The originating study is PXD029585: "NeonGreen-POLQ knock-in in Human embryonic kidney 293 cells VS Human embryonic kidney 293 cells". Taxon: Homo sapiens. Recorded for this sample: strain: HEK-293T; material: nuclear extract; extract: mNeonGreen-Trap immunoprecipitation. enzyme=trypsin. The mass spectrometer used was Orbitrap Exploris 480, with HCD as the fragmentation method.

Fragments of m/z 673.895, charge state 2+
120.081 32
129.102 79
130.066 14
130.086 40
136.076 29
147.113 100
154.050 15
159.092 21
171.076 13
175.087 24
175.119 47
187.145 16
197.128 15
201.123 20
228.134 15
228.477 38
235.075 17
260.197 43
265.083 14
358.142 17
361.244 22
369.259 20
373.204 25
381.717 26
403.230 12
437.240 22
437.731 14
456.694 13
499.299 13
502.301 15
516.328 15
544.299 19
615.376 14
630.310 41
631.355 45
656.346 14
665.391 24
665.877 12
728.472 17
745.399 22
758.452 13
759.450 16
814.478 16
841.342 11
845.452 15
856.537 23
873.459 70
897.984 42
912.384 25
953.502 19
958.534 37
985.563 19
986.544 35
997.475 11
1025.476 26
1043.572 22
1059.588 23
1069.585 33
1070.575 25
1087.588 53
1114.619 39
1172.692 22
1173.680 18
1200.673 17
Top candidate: RLVFDNQLTIK
Match probability: 99%
Mods: none; Monoisotopic mass: 1345.7718 Da; Protein's organism: Homo sapiens; Observed mass: 1345.775 Da; Order not shown by the fragments: R1-V3
Fragment assignments: 120.08 is imm(F) | 129.10 is y1-H2O | 130.09 is y1-NH3 | 147.11 is y1 | 260.20 is y2 | 361.24 is y3 | 369.26 is b3 | 373.20 is b6 2+ | 499.30 is b4-NH3 | 516.33 is b4 | 544.30 is b9 2+ | 631.36 is b5 | 745.40 is b6 | 873.46 is b7 | 986.54 is b8 | 1059.59 is y9-H2O | 1069.59 is b9-H2O | 1070.58 is b9-NH3 | 1087.59 is b9 | 1200.67 is b10